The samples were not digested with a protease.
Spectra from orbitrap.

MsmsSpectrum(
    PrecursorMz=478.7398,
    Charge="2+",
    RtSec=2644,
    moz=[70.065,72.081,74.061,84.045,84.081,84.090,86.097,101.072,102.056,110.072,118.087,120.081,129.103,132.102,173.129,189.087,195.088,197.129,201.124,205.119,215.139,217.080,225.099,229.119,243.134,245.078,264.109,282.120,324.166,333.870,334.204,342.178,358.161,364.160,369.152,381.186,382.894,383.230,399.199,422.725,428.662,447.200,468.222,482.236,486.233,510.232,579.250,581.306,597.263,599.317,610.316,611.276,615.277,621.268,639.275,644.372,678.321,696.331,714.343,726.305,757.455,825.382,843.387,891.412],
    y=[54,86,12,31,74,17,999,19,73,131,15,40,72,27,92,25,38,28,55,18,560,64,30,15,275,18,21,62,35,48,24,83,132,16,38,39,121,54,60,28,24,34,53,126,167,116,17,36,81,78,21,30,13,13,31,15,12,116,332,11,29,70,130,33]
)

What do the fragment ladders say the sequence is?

Neutral mass 955.465 Da (precursor m/z 478.7398, 2+).

For the y series, read from the C-terminus and start from water plus a proton (19.018):
y1 118.087: +99.069 = V
y2 205.119: +87.032 = S
y3 342.178: +137.059 = H
y4 399.199: +57.021 = G
y5 486.233: +87.034 = S
y6 599.317: +113.084 = L/I
y7 714.343: +115.026 = D
y8 843.387: +129.044 = E
The whole peptide (MH+) lies 113.09 above the last y ion, matching L/I

Reading from the N-terminal end, the b series starts at a proton (1.007):
b2 243.134: +242.127 = a gap, perhaps E + L/I, or K + N
b3 358.161: +115.027 = D

The matching sequence is LEDLSGHSV, which has a calculated mass of 955.461 Da. The mass differences alone cannot distinguish L from I.

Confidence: 99%
Fragment annotation:
118.087  y_1
205.119  y_2
342.178  y_3
399.199  y_4
486.233  y_5
599.317  y_6
714.343  y_7
843.387  y_8
243.134  b_2
358.161  b_3
324.166  y_3-H2O
381.186  y_4-H2O
468.222  y_5-H2O
581.306  y_6-H2O
696.331  y_7-H2O
825.382  y_8-H2O
215.139  a_2
173.129  internal LS-CO
195.088  internal GH
201.124  internal LS
217.080  internal ED-CO
225.099  internal HS
229.119  internal DL
245.078  internal ED
264.109  internal SGH-H2O
282.120  internal SGH
369.152  internal SGHS
72.081  immonium V
84.045  immonium E-H2O
86.097  immonium L/I
102.056  immonium E
110.072  immonium H